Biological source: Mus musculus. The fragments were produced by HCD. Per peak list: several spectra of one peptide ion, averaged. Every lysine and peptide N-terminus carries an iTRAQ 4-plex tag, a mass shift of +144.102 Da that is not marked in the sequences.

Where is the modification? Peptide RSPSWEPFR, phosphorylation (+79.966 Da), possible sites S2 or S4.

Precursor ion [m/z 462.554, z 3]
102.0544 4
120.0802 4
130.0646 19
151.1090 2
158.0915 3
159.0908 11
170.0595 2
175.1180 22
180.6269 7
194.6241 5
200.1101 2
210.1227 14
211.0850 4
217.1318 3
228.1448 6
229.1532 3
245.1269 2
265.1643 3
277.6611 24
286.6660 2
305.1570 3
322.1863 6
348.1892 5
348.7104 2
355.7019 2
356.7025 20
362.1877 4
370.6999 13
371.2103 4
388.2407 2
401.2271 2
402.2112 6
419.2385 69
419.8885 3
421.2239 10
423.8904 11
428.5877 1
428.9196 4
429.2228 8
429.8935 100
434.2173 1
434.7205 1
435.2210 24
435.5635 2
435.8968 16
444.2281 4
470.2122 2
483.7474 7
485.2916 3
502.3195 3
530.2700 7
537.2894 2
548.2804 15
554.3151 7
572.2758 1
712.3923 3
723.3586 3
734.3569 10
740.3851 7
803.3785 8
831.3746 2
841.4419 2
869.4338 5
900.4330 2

S4 carries the modification: RSPS[Phospho]WEPFR. Placement on S4 fits b2^2 at 194.6241, b2 at 388.2407 and b3 at 485.2916; placement on S2 does not.

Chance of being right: 0.98
Peak annotations: 429.8935 -> precursor-H3PO4^3 | 419.2385 -> y3 | 277.6611 -> b4-H3PO4^2 | 435.2210 -> b6-H3PO4^2 | 175.1180 -> y1 | 548.2804 -> y4 | 210.1227 -> y3^2 | 370.6999 -> b5-H3PO4^2 | 159.0908 -> Imm-W | 734.3569 -> y5 | 803.3785 -> y6-H3PO4 | 483.7474 -> b7-H3PO4^2 | 554.3151 -> b4-H3PO4 | 530.2700 -> y4-H2O | 402.2112 -> y3-NH3 | 322.1863 -> y2 | 194.6241 -> b2^2 | 869.4338 -> b6-H3PO4 | 102.0544 -> Imm-E | 371.2103 -> b2-NH3 | 120.0802 -> Imm-F | 158.0915 -> y1-NH3 | 217.1318 -> int(PF-CO) | 305.1570 -> y2-NH3 | 485.2916 -> b3 | 245.1269 -> int(PF) | 900.4330 -> y7-H3PO4 | 388.2407 -> b2 | 401.2271 -> y3-H2O | 151.1090 -> b1^2